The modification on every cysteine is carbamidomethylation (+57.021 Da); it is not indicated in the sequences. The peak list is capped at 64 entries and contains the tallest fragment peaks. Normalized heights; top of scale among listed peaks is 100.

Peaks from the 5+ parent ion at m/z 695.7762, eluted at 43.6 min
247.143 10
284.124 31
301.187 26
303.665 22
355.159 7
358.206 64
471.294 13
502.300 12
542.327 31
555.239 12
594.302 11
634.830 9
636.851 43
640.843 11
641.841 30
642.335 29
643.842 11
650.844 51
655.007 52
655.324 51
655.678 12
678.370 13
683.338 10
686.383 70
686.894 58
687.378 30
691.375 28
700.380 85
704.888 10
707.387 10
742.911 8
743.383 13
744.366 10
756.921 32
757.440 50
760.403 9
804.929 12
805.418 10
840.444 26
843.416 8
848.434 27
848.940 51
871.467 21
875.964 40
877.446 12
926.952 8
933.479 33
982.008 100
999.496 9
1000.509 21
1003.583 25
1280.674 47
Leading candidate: RLDQETKTASGIVIPDAAAEKPDQGEVLAIGPGK (0.90)
Mods: none
Formula: C150H252N42O52
Calculated monoisotopic mass: 3473.8366 Da
Intensity explained: 57%
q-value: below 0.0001
Observed mass: 3473.845 Da
Order not fixed by the main ion series: R1-K7, T8-G11, A19-E20, P22-L28, P32-K34
Peak assignments: 982.008 = y20++, 700.380 = b13++, 358.206 = y4, 655.007 = y20+++, 650.844 = b12++, 1280.674 = y13, 875.964 = y18++, 933.479 = y19++, 756.921 = b14++, 542.327 = y6, 284.124 = internal-PDA, 641.841 = b12-H2O++, 642.335 = b12-NH3++, 691.375 = b13-H2O++, 840.444 = y17++, 301.187 = y3, 871.467 = b7, 471.294 = y5, 804.929 = y16++, 555.239 = internal-PDAAAE, 640.843 = y13++, 594.302 = b11++, 704.888 = y14++, 760.403 = y15-H2O++, 355.159 = internal-PDAA

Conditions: Biological source: Burkholderia sp. H5.7(2011). The sample was digested using trypsin. Measured on Q Exactive.